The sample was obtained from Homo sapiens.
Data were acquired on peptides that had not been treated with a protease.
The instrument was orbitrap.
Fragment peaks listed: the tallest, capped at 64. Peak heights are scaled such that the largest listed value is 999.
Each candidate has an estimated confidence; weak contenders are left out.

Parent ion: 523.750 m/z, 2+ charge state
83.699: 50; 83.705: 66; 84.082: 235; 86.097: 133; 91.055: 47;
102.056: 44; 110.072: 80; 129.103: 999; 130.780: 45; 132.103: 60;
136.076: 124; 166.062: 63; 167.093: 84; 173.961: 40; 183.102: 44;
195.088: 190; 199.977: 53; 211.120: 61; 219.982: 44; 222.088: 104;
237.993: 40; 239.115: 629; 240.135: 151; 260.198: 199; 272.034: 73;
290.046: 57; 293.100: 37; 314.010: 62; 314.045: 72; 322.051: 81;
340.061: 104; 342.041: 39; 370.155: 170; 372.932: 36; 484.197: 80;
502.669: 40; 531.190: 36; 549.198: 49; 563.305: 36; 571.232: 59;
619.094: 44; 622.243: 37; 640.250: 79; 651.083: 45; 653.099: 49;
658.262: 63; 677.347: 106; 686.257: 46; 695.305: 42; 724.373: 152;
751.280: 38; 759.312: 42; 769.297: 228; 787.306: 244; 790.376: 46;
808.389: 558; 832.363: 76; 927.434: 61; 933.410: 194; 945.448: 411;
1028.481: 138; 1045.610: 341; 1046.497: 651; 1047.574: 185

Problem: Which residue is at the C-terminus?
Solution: The residue is leucine or isoleucine (L/I).

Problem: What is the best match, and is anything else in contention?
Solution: THMNSSEKL 99%

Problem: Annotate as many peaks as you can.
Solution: 84.082 (immonium K-NH3), 86.097 (immonium L/I), 102.056 (immonium E), 110.072 (immonium H), 132.103 (y1), 211.120 (a2), 239.115 (b2), 260.198 (y2), 370.155 (b3), 484.197 (b4), 563.305 (y5), 571.232 (b5), 640.250 (b6-H2O), 658.262 (b6), 677.347 (y6), 759.312 (a7), 769.297 (b7-H2O), 787.306 (b7), 790.376 (y7-H2O), 808.389 (y7), 927.434 (y8-H2O), 945.448 (y8), 1046.497 (precursor)

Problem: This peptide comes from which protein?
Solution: Leucine-rich repeat-containing protein 42 (LRRC42, Q9Y546), residues 355 to 363.